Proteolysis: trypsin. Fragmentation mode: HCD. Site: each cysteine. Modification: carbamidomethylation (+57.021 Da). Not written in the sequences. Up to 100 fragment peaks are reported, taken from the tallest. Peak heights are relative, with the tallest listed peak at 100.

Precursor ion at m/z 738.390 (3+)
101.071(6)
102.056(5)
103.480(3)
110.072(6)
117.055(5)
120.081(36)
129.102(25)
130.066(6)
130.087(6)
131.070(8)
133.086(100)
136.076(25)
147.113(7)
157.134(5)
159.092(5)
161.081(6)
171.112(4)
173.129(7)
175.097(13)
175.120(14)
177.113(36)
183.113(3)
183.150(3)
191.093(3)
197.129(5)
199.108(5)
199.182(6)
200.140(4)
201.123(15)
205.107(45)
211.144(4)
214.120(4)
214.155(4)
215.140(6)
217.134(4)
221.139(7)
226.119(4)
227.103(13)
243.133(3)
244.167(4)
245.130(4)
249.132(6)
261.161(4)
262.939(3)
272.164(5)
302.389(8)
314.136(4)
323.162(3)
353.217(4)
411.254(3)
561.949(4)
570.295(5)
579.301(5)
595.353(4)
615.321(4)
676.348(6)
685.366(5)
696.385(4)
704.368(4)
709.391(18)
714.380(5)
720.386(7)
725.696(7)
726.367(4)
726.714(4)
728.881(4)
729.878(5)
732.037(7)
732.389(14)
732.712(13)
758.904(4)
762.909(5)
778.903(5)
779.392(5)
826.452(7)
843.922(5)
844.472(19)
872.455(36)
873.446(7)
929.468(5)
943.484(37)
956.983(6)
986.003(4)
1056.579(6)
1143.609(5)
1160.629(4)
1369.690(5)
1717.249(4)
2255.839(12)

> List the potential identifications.
1. FPIKWTAPESLAYNTFSIK, 99%

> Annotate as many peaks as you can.
  102.056 imm E
  120.081 imm F
  129.102 y_1-H2O
  130.087 y_1-NH3
  136.076 imm Y
  147.113 y_1
  159.092 imm W
  217.134 a_2
  245.130 b_2
  272.164 internal SLA
  314.136 internal PES
  570.295 b_10-H2O++
  579.301 b_10++
  595.353 y_5
  676.348 y_12-H2O++
  685.366 y_12++
  709.391 y_6
  732.389 parent-H2O+++
  732.712 parent-NH3+++
  826.452 b_7-H2O
  844.472 b_7
  872.455 y_7
  943.484 y_8
  1056.579 y_9
  1143.609 y_10
  1369.690 y_12

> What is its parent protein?
Tyrosine-protein kinase ABL2 (ABL2, P42684), residues 447 to 465.

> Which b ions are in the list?
b2, b7 and b10.